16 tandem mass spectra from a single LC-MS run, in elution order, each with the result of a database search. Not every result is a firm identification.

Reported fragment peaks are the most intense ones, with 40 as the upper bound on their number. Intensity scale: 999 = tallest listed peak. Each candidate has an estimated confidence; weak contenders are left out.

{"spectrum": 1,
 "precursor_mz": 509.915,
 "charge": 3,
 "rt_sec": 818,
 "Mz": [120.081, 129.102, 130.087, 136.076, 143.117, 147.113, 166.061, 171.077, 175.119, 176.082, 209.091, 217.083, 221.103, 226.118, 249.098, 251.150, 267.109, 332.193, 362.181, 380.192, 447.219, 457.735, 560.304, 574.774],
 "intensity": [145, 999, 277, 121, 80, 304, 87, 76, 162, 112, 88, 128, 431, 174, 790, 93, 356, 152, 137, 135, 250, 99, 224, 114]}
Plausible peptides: {"EHLTDEDKLN(deam)NAK": "fairly high"}
Mods: deamidation on N10; Theoretical neutral mass: 1526.7213 Da; Share of listed intensity explained: 73%; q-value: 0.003
Annotated peaks: 147.113: y1, 332.193: y3, 447.219: y4, 560.304: y5, 574.774: y10++, 267.109: b2, 380.192: b3, 129.102: y1-H2O, 130.087: y1-NH3, 457.735: y8-H2O++, 249.098: b2-H2O, 362.181: b3-H2O, 217.083: int. TD, 251.150: int. HL

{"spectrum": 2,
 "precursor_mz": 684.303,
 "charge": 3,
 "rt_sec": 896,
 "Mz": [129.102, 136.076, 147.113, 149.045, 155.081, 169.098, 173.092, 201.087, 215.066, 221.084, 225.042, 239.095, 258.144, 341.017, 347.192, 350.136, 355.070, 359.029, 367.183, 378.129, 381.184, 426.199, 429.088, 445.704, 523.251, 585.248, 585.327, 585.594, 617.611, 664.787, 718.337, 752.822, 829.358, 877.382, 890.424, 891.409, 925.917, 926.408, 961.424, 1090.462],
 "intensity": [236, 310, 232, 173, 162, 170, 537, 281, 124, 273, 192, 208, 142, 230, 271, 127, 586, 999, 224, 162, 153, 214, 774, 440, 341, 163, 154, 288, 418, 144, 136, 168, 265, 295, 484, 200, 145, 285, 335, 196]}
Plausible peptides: {"AEPPAAADTHEAGDQNEAEK": "fairly high"}
Mods: none; Theoretical neutral mass: 2049.8876 Da; Share of listed intensity explained: 39%; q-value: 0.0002
Annotated peaks: 147.113: y1, 347.192: y3, 718.337: y6, 445.704: y8++, 664.787: y12++, 877.382: y17++, 925.917: y18++, 617.611: y18+++, 201.087: b2, 961.424: b10, 1090.462: b11, 129.102: y1-H2O, 258.144: y2-H2O, 173.092: a2, 426.199: int. PAAAD, 523.251: int. PPAAAD

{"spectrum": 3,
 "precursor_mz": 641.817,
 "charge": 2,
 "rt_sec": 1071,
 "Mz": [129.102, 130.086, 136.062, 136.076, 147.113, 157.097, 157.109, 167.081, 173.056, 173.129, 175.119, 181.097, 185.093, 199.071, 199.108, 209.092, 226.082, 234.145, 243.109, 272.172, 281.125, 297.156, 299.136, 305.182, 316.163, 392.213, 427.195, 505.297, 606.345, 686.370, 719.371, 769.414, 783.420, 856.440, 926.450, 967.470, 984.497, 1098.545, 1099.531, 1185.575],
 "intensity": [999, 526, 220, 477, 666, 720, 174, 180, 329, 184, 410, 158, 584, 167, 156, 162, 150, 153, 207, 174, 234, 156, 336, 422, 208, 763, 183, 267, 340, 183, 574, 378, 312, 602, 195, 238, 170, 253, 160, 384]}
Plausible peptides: {"PSNQSYTLSGTK": "high"}
Mods: none; Theoretical neutral mass: 1281.6201 Da; Share of listed intensity explained: 68%; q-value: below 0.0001
Annotated peaks: 147.113: y1, 305.182: y3, 392.213: y4, 505.297: y5, 606.345: y6, 769.414: y7, 856.440: y8, 984.497: y9, 1098.545: y10, 1185.575: y11, 185.093: b2, 299.136: b3, 427.195: b4, 129.102: y1-H2O, 130.086: y1-NH3, 967.470: y9-NH3, 167.081: b2-H2O, 281.125: b3-H2O, 157.097: a2, 243.109: int. NQ, 136.076: immonium Y

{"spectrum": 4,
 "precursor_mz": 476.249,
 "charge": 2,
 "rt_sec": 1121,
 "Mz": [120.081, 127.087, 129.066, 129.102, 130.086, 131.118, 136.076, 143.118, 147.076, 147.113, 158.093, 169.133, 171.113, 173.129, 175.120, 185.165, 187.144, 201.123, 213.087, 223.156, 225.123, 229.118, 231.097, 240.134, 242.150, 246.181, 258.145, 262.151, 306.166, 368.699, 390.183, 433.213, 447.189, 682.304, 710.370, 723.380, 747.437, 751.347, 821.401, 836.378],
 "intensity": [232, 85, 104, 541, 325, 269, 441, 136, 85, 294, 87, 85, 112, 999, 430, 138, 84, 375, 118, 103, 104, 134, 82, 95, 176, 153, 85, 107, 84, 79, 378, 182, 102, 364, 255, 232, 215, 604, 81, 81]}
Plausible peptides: {"VEAGLYGSR": "very low"}
Annotated peaks: 175.120: y1, 262.151: y2, 723.380: y7, 229.118: b2, 158.093: y1-NH3, 201.123: a2, 242.150: int. AGL, 136.076: immonium Y

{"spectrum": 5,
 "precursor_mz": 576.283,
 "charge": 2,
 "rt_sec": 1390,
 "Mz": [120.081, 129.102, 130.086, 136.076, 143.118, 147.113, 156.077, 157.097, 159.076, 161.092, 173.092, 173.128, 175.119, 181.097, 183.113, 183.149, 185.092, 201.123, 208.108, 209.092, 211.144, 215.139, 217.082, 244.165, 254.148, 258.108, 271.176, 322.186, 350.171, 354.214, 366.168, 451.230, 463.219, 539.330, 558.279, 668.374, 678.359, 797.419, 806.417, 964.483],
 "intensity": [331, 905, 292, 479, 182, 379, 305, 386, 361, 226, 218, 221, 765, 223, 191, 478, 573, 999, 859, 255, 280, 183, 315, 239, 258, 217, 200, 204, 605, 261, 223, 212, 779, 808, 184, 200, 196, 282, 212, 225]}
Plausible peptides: {"DADIEDFKAK": "very low"}
Annotated peaks: 147.113: y1, 129.102: y1-H2O, 130.086: y1-NH3, 201.123: y2-NH3, 159.076: a2, 120.081: immonium F

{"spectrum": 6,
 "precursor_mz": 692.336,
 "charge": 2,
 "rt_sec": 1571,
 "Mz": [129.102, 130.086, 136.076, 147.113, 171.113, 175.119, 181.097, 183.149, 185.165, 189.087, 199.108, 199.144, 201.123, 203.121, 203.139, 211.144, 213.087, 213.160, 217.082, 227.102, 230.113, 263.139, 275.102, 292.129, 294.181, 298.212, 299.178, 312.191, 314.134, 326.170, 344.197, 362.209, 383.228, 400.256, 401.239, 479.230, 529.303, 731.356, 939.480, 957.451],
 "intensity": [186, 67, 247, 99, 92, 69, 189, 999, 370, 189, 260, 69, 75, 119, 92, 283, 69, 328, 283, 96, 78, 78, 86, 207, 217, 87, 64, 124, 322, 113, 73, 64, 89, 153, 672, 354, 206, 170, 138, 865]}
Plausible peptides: {"SEPIPESN(deam)EGPVK": "fairly high"}
Mods: deamidation on N8; Theoretical neutral mass: 1382.6565 Da; Share of listed intensity explained: 36%; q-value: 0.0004
Annotated peaks: 147.113: y1, 400.256: y4, 529.303: y5, 731.356: y7, 957.451: y9, 479.230: y9++, 217.082: b2, 314.134: b3, 129.102: y1-H2O, 130.086: y1-NH3, 383.228: y4-NH3, 189.087: a2

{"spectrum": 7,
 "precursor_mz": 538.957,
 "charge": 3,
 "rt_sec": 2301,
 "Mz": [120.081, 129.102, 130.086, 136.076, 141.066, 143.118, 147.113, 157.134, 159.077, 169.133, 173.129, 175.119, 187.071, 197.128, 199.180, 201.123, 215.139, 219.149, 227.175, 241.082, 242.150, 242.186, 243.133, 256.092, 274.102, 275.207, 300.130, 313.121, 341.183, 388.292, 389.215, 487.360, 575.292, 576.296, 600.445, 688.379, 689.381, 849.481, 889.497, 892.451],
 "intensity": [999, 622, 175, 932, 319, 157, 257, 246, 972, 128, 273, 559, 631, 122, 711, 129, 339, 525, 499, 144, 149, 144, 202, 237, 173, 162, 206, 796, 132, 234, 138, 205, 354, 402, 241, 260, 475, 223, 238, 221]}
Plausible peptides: {"DALEEEDNVLVLKK": "fairly high"}
Mods: none; Theoretical neutral mass: 1613.8512 Da; Share of listed intensity explained: 25%; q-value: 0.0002
Annotated peaks: 147.113: y1, 275.207: y2, 388.292: y3, 487.360: y4, 600.445: y5, 187.071: b2, 129.102: y1-H2O, 130.086: y1-NH3, 159.077: a2

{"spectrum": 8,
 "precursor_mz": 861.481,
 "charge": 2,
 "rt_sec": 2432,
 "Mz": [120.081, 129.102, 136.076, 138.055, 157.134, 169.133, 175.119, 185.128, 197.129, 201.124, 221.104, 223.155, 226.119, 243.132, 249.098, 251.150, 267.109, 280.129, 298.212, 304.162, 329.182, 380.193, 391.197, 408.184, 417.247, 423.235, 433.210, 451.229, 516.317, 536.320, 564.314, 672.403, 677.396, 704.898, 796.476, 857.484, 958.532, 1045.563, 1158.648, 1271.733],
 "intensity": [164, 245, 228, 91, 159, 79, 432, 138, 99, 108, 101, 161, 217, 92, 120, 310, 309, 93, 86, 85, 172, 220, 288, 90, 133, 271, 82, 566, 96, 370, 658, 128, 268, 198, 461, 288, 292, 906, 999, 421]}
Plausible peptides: {"ALEHLLSTGQGVVLER": "high"}
Mods: none; Theoretical neutral mass: 1720.9472 Da; Share of listed intensity explained: 76%; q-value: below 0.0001
Annotated peaks: 175.119: y1, 304.162: y2, 417.247: y3, 516.317: y4, 672.403: y6, 857.484: y8, 958.532: y9, 1045.563: y10, 1158.648: y11, 1271.733: y12, 704.898: y13++, 185.128: b2, 451.229: b4, 564.314: b5, 677.396: b6, 157.134: a2, 423.235: a4, 536.320: a5, 201.124: int. LS, 223.155: int. HL-CO, 243.132: int. LE, 249.098: int. EH-H2O, 251.150: int. HL, 267.109: int. EH, 380.193: int. LEH

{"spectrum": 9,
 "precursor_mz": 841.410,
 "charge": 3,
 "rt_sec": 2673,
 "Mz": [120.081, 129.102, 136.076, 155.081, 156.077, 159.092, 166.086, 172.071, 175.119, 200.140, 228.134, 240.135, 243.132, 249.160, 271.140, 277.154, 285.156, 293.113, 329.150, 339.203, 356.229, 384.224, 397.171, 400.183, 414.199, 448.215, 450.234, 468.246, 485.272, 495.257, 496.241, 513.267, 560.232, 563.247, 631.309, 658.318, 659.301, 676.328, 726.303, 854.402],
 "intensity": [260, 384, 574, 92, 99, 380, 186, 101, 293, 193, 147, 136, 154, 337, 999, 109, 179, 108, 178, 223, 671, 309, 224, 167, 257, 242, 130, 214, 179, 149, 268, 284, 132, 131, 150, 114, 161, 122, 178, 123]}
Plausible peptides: {"IYWSDSKEDVIESIKYDGTDR isolated at M+3": "fairly high"}
Mods: none; Theoretical neutral mass: 2518.1864 Da; Share of listed intensity explained: 25%; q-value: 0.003
Annotated peaks: 175.119: y1, 448.215: y4, 563.247: y5, 726.303: y6, 854.402: y7, 277.154: b2, 249.160: a2, 136.076: immonium Y, 159.092: immonium W

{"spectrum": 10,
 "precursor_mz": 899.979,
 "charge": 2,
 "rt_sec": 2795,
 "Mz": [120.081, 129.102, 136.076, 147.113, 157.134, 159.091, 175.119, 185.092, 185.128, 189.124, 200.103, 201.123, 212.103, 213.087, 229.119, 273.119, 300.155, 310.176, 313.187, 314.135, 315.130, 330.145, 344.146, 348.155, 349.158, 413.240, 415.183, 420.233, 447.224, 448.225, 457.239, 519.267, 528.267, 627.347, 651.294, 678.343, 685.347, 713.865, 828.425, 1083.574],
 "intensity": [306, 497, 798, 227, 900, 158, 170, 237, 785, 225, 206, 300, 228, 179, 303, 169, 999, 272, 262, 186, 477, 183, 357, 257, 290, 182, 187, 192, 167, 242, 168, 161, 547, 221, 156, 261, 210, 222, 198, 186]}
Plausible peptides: {"ALDLDPSKTNVSGGAIALG": "fairly high"}
Mods: none; Theoretical neutral mass: 1797.9472 Da; Share of listed intensity explained: 45%; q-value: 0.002
Annotated peaks: 189.124: y2, 185.128: b2, 300.155: b3, 413.240: b4, 528.267: b5, 678.343: b14++, 713.865: b15++, 627.347: y8-H2O, 685.347: y15-NH3++, 519.267: b10-H2O++, 157.134: a2, 273.119: int. SGGA, 313.187: int. PSK, 344.146: int. DLD

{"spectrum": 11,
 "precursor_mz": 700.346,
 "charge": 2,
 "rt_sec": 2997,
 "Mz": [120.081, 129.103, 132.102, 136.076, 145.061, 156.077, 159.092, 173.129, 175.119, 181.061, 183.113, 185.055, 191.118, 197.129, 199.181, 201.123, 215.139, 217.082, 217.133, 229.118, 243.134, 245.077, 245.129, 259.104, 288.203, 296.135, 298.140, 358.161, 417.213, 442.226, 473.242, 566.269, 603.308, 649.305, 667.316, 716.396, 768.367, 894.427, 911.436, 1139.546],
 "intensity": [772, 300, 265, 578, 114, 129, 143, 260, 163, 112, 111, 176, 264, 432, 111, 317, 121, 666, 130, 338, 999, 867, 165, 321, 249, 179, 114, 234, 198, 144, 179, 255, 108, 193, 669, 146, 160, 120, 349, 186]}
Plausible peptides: {"SGNLGHTPFLDEL": "high"}
Mods: none; Theoretical neutral mass: 1398.6779 Da; Share of listed intensity explained: 42%; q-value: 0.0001
Annotated peaks: 132.102: y1, 145.061: b2, 259.104: b3, 566.269: b6, 667.316: b7, 911.436: b9, 1139.546: b11, 243.134: y2-H2O, 358.161: y3-H2O, 649.305: b7-H2O, 296.135: int. GHT, 473.242: int. PFLD, 120.081: immonium F

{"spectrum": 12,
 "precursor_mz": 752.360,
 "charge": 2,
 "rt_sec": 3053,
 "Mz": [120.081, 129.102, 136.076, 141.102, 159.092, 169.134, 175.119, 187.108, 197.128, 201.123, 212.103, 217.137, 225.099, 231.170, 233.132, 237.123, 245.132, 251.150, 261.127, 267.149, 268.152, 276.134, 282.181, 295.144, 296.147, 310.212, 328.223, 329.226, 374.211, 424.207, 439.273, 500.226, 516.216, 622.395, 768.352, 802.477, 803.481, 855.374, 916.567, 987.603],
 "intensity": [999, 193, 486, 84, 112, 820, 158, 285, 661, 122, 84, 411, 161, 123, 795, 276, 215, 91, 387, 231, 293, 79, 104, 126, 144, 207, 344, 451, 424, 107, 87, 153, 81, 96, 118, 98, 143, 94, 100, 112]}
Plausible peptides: {"M(ox)LISSEDVLHSWA": "low"}
Annotated peaks: 276.134: y2, 500.226: y4, 261.127: b2, 374.211: b3, 197.128: b2-CH4SO, 310.212: b3-CH4SO, 233.132: a2, 159.092: immonium W

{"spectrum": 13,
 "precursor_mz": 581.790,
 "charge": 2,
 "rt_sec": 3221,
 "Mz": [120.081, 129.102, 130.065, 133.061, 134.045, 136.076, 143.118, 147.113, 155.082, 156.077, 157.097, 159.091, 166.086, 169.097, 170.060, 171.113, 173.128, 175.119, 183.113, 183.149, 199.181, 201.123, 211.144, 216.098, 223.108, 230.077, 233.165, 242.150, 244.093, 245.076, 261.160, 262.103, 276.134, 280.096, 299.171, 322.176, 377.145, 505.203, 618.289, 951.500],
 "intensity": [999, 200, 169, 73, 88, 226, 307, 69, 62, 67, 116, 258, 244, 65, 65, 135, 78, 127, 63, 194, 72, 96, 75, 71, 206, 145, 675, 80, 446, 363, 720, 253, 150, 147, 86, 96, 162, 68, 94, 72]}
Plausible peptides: {"NDFQLIGIQD": "high"}
Mods: none; Theoretical neutral mass: 1161.5666 Da; Share of listed intensity explained: 35%; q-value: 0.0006
Annotated peaks: 134.045: y1, 262.103: y2, 230.077: b2, 377.145: b3, 505.203: b4, 618.289: b5, 244.093: y2-H2O, 245.076: y2-NH3, 299.171: int. GIQ, 120.081: immonium F

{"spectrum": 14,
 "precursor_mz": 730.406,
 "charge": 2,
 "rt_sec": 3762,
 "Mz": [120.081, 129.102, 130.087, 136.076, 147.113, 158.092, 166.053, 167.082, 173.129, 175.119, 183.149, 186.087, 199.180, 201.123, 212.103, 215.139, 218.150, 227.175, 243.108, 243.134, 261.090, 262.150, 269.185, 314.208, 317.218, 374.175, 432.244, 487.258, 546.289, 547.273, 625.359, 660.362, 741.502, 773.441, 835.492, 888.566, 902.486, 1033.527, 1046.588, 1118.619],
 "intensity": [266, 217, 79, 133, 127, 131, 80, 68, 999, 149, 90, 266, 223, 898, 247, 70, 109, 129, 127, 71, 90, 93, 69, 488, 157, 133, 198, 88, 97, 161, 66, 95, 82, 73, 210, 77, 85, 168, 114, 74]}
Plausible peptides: {"SLLLKN(deam)GWESRR": "very low"}
Annotated peaks: 175.119: y1, 1033.527: y8, 201.123: b2, 314.208: b3, 158.092: y1-NH3, 173.129: a2

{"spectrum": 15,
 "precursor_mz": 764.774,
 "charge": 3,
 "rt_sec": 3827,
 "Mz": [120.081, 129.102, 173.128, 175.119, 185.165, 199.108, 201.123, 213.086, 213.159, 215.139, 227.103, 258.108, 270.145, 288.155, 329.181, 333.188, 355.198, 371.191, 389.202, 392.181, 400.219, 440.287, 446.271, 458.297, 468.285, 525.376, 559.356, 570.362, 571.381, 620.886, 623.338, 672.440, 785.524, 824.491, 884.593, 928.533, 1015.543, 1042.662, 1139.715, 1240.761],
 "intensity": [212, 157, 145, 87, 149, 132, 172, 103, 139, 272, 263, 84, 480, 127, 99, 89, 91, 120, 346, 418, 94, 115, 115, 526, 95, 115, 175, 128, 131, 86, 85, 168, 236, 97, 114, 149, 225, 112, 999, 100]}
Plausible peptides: {"KVLLASPDLQEAVEEVLPTLK": "fairly high"}
Mods: none; Theoretical neutral mass: 2291.2988 Da; Share of listed intensity explained: 17%; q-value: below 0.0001
Annotated peaks: 458.297: y4, 571.381: y5, 928.533: y8, 525.376: b5, 824.491: b8, 129.102: y1-H2O, 440.287: y4-H2O

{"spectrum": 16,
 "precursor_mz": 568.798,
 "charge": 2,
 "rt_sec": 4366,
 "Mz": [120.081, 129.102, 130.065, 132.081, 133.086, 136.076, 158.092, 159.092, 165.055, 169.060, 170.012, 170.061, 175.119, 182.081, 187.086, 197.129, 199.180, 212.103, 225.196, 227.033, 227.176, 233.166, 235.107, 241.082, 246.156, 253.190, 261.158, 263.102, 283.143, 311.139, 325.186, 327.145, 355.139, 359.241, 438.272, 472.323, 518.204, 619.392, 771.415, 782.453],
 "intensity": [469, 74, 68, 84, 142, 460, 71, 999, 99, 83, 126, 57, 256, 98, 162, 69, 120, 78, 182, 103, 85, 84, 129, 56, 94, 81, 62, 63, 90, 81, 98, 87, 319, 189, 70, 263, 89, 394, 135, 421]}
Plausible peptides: {"AN(-nh3)WYFLLAR": "medium"}
Annotated peaks: 175.119: y1, 246.156: y2, 359.241: y3, 472.323: y4, 619.392: y5, 782.453: y6, 169.060: b2, 355.139: b3, 518.204: b4, 158.092: y1-NH3, 327.145: a3, 199.180: int. LL-CO, 227.176: int. LL, 233.166: int. FL-CO, 261.158: int. FL, 283.143: int. YF-CO, 311.139: int. YF, 120.081: immonium F, 136.076: immonium Y, 159.092: immonium W

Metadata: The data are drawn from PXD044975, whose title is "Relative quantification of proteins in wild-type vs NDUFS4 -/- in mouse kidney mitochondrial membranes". In terms of species, the sample is from Mus musculus. Kidney mitochondrial membranes (20 µg) digested with trypsin in 0.5% deoxycholate for 48 h; deoxycholate removed by ethyl acetate extraction; nano C18 reverse-phase LC, 84 min gradient; Q Exactive Plus, HCD top-10 DDA, label-free. Experimental condition: material: kidney mitochondrial membranes; genotype: wild type; health: healthy; time: age 4-5 weeks. The sample was digested using trypsin. Ion dissociation was performed by HCD.